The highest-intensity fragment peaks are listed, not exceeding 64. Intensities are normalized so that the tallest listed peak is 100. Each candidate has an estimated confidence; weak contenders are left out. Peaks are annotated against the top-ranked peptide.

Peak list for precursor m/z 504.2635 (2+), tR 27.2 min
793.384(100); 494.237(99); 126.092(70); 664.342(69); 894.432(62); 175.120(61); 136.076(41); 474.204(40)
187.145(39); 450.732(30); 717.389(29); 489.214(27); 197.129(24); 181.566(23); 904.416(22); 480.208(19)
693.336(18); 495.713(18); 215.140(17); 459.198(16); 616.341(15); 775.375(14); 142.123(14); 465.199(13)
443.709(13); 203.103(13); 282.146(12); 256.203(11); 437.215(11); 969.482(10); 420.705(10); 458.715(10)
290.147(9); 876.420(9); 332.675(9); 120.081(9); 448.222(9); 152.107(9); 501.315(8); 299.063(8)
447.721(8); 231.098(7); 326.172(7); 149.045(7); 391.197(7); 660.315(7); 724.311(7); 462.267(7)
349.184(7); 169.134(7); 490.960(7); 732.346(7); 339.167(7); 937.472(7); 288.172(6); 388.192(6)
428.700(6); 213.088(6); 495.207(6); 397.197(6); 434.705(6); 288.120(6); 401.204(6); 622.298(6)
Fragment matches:
| m/z | ion |
|---|---|
| 175.120 | y1 |
| 290.147 | y2 |
| 437.215 | y3 |
| 494.237 | y4 |
| 664.342 | y5 |
| 332.675 | y5++ |
| 793.384 | y6 |
| 397.197 | y6++ |
| 894.432 | y7 |
| 447.721 | y7++ |
| 215.140 | b2 |
| 775.375 | y6-H2O |
| 388.192 | y6-H2O++ |
| 876.420 | y7-H2O |
| 197.129 | b2-H2O |
| 326.172 | b3-H2O |
| 187.145 | a2 |
| 203.103 | int. TE-CO |
| 213.088 | int. TE-H2O |
| 231.098 | int. TE |
| 401.204 | int. TEK[+42.0106] |
| 120.081 | immonium F |
| 126.092 | immonium K(ac)-NH3 |
| 448.222 | y7++ isotope |
Suggested sequence: LTEK[+42.0106]GFDR
Match confidence: very high, 99%
Chemical formula: C44H70N12O15
Monoisotopic mass: 1006.5084 Da
Precursor mass error: +4.1 ppm
Share of listed intensity explained: 56%
Backbone bonds with an ion: 7 of 7
Source protein: Acetyl-CoA hydrolase (ACH1, P32316)
Observed mass: 1006.512 Da

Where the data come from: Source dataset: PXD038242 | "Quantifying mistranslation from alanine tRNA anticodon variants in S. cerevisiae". The origin of the sample is Saccharomyces cerevisiae. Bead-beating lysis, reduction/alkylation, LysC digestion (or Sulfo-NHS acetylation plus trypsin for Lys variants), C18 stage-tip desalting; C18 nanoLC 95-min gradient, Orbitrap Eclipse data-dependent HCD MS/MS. Conditions of this sample: material: cells; medium: medium lacking leucine and uracil. Proteolytic enzyme: trypsin. Spectra from Orbitrap Eclipse, fragmentation method HCD.